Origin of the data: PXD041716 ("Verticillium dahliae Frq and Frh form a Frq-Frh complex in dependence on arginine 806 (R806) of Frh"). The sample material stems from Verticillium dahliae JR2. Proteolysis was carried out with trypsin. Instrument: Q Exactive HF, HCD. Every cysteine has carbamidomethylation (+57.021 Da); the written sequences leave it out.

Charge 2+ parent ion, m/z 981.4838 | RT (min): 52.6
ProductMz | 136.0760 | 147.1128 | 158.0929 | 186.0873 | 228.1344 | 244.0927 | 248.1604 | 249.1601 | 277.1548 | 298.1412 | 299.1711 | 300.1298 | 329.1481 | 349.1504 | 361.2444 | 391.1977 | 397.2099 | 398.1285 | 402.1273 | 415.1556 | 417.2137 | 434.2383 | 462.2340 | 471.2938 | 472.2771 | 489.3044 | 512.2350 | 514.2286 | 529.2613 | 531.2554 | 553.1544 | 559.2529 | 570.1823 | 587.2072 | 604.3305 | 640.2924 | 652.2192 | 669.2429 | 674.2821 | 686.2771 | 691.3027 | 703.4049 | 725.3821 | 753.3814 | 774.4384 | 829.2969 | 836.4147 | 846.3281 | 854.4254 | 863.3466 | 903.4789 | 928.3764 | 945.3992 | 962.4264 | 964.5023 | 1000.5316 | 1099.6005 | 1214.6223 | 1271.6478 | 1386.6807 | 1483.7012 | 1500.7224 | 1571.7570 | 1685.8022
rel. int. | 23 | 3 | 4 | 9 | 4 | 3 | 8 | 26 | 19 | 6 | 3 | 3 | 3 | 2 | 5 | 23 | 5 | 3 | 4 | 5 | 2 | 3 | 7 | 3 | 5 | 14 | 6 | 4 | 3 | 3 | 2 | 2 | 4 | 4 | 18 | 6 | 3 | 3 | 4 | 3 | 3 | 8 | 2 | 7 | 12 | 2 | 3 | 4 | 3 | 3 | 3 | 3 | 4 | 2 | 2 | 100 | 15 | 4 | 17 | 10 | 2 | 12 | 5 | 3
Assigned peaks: y1 147.1128, y2 248.1604, y3 361.2444, y4 489.3044, y5 604.3305, y6 703.4049, y7 774.4384, y8 903.4789, y9 1000.5316, y10 1099.6005, y11 1214.6223, y12 1271.6478, y13 1386.6807, y14 1500.7224, y15 1571.7570, y16 1685.8022, b2 277.1548, b3 391.1977, b4 462.2340, b6 691.3027, b8 863.3466, b9 962.4264, y4-H2O 471.2938, y4-NH3 472.2771, y14-NH3 1483.7012, b5-NH3 559.2529, b6-NH3 674.2821, b8-NH3 846.3281, b9-NH3 945.3992, a2 249.1601, a4 434.2383, internal NA-CO 158.0929, internal NA 186.0873, internal LN 228.1344, internal DQ 244.0927, internal PEA 298.1412, internal LNA 299.1711, internal NAN 300.1298, internal VPEA 397.2099, internal NDGD 402.1273, internal NAND 415.1556, internal PEAVD 512.2350, internal PEAVDQ 640.2924, immonium Y 136.0760
Shortlist:
1. YLNANDGDVPEAVDQLTK - 0.99
Modifications: none
Molecular formula: C84H132N22O32
Calculated mass: 1960.9378 Da
Cleavages seen: 16 of 17
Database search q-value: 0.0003
Source protein: Phosphatidylinositol transfer protein SFH5 (BJF96_g8047, A0A2J8BV69)
Residues the ladder does not order: Y1-L2